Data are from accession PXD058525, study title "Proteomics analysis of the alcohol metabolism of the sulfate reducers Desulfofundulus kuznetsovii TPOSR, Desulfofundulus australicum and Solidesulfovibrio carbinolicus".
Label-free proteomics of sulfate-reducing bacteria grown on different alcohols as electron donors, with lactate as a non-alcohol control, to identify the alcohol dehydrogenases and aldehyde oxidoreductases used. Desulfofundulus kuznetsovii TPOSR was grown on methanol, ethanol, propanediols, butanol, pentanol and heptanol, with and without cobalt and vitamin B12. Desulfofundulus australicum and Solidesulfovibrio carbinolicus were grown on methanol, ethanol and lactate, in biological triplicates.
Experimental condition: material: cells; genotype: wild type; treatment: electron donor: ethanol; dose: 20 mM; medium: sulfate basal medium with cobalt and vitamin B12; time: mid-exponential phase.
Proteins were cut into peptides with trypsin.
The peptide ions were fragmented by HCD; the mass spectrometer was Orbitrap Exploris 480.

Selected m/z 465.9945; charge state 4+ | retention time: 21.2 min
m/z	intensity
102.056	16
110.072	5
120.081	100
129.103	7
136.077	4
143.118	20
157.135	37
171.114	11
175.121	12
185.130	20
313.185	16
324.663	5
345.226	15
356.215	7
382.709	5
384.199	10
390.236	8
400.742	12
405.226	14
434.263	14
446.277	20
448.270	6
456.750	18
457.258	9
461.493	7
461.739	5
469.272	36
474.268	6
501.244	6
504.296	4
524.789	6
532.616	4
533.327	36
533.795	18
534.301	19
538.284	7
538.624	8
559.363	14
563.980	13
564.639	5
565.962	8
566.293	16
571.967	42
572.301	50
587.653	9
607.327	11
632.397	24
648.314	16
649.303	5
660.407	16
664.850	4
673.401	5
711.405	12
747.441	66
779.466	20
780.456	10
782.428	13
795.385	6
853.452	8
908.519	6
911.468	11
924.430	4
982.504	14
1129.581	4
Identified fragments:
- Imm-E, 102.056
- Imm-H, 110.072
- Imm-F, 120.081
- y1, 175.121
- y8 3+, 313.185
- b5 2+, 324.663
- y3, 345.226
- y7 2+, 400.742
- b3, 405.226
- precursor-H2O 4+, 461.493
- precursor-NH3 4+, 461.739
- y8 2+, 469.272
- TRQD internal, 501.244
- y9-H2O 2+, 524.789
- y9 2+, 533.795
- y9 2+ isotope, 534.301
- y13 3+, 538.284
- y14 3+, 571.967
- y14 3+ isotope, 572.301
- y10 2+, 607.327
- b5, 648.314
- y11 2+, 664.850
- b6, 795.385
- b7, 924.430
Proposed peptides:
1. FTRQDFEHLRADAVR (99%)
Modified residues: none
Mass error: +5.3 ppm
Explained intensity: 45%
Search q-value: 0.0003
Protein match: Tetraacyldisaccharide 4'-kinase (C3Y92_19295, A0A4P6HPN8)
Measured neutral mass: 1859.949 Da